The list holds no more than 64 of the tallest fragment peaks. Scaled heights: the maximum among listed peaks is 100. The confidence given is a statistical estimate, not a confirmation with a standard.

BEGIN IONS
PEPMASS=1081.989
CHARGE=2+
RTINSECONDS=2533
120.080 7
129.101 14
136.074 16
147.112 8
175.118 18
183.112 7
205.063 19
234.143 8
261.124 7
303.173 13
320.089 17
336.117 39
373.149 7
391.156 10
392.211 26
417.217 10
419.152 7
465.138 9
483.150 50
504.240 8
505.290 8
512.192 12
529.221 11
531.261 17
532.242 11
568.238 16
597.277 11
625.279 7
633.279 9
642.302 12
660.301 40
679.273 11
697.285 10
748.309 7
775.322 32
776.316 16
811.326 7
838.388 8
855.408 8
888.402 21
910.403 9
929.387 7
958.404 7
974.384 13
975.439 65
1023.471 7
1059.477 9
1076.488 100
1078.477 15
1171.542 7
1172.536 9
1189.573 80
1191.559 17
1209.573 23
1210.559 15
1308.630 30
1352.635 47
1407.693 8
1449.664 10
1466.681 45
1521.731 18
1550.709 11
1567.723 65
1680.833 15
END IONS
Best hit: YDGM[Oxidation]ITNYLTSLDENNQR, 0.99
Elemental formula: C90H139N25O35S
Intensity explained: 67%
Residues whose order the peaks leave open: Y1-G3
Fragment ions: [(136.074, "imm(Y)"), (175.118, "y1"), (205.063, "int GM[Oxidation]"), (261.124, "int M[Oxidation]I"), (303.173, "y2"), (320.089, "int DGM[Oxidation]"), (336.117, "b3"), (417.217, "y3"), (419.152, "b4-CH4SO"), (465.138, "b4-H2O"), (483.150, "b4"), (531.261, "y4"), (633.279, "b6-CH4SO"), (660.301, "y5"), (679.273, "b6-H2O"), (697.285, "b6"), (775.322, "y6"), (811.326, "b7"), (888.402, "y7"), (958.404, "y8-NH3"), (974.384, "b8"), (975.439, "y8"), (1023.471, "b9-CH4SO"), (1076.488, "y9"), (1172.536, "y10-NH3"), (1189.573, "y10"), (1352.635, "y11"), (1449.664, "y12-NH3"), (1466.681, "y12"), (1550.709, "y13-NH3"), (1567.723, "y13")]
Probable second peptide in the scan: LGEDNINVVEGNEQFISASK [z=2] - y1 147.112, y2 234.143, y4 392.211, y5 505.290, b5 529.221, b6 642.302, b8 855.408, y11 1209.573, y12 1308.630, y13 1407.693

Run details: Ex vivo fecal microbiota cultured with drugs; proteins trypsin-digested; label-free nanoLC-MS/MS on C18 tip column, 1 h gradient, Orbitrap Exploris 480, DDA top-15 HCD. Conditions of this sample: organism: human gut metagenome; material: feces (ex vivo cultured gut microbiota). Digestion enzyme: trypsin. The spectra come from Orbitrap Exploris 480, and fragmentation was by HCD.